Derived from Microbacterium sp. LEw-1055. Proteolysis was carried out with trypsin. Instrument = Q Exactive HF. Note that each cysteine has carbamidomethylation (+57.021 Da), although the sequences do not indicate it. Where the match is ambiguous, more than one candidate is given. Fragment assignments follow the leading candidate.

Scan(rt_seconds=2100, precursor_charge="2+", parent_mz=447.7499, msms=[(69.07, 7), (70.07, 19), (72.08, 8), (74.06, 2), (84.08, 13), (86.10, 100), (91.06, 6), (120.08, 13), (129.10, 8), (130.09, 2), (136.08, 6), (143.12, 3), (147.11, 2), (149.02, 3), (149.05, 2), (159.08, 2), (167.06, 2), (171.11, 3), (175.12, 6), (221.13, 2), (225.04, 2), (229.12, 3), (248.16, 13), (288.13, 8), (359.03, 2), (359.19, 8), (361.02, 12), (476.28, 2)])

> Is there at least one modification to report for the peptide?
No reportable modification.

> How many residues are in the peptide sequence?
The peptide has 8 residues.

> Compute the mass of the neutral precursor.
The neutral mass is 893.485 Da, from (m/z − 1.00728) × 2.

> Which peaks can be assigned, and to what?
immonium V = 72.08, immonium T = 74.06, immonium K-NH3 = 84.08, immonium L/I = 86.10, immonium F = 120.08, y1-H2O = 129.10, y1-NH3 = 130.09, a2 = 143.12, y1 = 147.11, int. GT = 159.08, b2 = 171.11, int. VE = 229.12, y2 = 248.16, y3-H2O = 359.19, y4 = 476.28

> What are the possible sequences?
IGTFVETK
Est. probability: 0.98
Not ruled out: none close

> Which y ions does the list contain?
y1, y2 and y4.

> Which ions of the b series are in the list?
b2.

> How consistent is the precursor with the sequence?
Theoretical m/z = 447.7502, thus error = -0.7 ppm.